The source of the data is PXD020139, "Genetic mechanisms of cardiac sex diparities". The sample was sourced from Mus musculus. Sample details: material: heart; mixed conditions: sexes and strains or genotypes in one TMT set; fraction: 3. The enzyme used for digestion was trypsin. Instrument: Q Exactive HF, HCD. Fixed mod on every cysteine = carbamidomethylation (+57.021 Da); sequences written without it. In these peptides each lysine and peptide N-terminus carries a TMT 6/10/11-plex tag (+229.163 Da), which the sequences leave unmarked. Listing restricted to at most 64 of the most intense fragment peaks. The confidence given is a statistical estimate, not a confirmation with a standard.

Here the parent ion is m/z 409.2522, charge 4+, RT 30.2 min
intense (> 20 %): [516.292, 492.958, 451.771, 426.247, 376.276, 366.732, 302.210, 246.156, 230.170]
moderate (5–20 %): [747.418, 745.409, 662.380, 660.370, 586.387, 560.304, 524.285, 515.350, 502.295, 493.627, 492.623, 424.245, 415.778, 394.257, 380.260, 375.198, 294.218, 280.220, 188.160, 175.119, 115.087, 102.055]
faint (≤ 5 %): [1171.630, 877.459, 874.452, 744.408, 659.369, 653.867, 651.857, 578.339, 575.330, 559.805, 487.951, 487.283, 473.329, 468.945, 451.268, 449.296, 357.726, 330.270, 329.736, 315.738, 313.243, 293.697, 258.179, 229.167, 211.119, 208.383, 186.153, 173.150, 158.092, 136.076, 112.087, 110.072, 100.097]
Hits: {"KAEDEARK": "99%"}
Modifications: only the fixed ones
Formula: C62[13C]12H127N16[15N]3O21
Calculated mass: 1632.9768 Da
Matched intensity: 54%
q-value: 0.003
Protein's organism: Mus musculus
Observed mass: 1632.980 Da
Order not fixed by the main ion series: A6-R7
Peaks accounted for:
imm E: 102.055
imm R-17: 112.087
whole tag: 230.170
y2-17^2+: 258.179
y3-17^2+: 293.697
b1^2+: 294.218
y3^2+: 302.210
b2^2+: 329.736
y4-18^2+: 357.726
y4^2+: 366.732
y1: 376.276
b3^2+: 394.257
y5^2+: 424.245
b4^2+: 451.771
y2-17: 515.350
b5^2+: 516.292
y7^2+: 524.285
y3-17: 586.387